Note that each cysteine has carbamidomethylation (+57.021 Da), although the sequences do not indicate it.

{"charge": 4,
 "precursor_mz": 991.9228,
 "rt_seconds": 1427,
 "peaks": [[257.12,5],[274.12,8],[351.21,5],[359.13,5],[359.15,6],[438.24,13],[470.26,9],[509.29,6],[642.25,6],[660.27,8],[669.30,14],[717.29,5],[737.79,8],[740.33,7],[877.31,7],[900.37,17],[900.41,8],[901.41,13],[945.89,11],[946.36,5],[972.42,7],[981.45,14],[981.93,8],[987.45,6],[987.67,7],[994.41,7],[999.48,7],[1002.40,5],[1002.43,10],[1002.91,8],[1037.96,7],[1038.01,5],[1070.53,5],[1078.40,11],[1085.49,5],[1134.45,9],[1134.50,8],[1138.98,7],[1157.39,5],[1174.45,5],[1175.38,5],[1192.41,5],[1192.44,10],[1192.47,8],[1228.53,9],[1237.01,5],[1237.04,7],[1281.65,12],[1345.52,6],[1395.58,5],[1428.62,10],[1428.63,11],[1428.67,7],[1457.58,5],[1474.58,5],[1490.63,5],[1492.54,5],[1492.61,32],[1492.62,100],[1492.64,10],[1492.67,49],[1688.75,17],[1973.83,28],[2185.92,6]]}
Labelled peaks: 438.24 = y4 | 669.30 = y6 | 740.33 = y7 | 900.37 = y8 | 1134.45 = y10 | 1395.58 = y13 | 1492.61 = y14 | 1688.75 = y16 | 901.41 = y17++ | 1037.96 = y19++ | 257.12 = b3 | 660.27 = b7 | 717.29 = b8 | 877.31 = b9 | 1078.40 = b11 | 1192.44 = b12 | 1474.58 = b15 | 1428.62 = y14-CH4SO | 737.79 = y14-H2O++ | 972.42 = y18-H2O++ | 2185.92 = y20-NH3 | 1237.04 = y22-H2O++ | 1492.64 = y27-NH3++ | 642.25 = b7-H2O | 1175.38 = b12-NH3 | 987.67 = prec-NH3++++
Top candidate: NAADSSNGCSNNPNACQQICLPVPGGM(ox)FSCACASGFK, 90%
Modified residues: oxidation on M27
Precursor mass error: +11.6 ppm
Intensity explained: 37%
Backbone bonds with an ion: 17 of 36
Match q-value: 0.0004
Neutral mass: 3963.662 Da
Order not fixed by the main ion series: N1-A3, D4-N7, S10-N11, P13-A15, C16-Q18, I19-C20, P22-V23, G25-M27, F28-S29, C32-A33, S34-K37

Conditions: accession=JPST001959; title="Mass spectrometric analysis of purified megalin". In terms of species, the sample is from Rattus rattus. Conditions of this sample: extract: purified megalin with co-purified proteins. Proteins were subjected to digestion with trypsin. The spectra were recorded on TripleTOF 5600.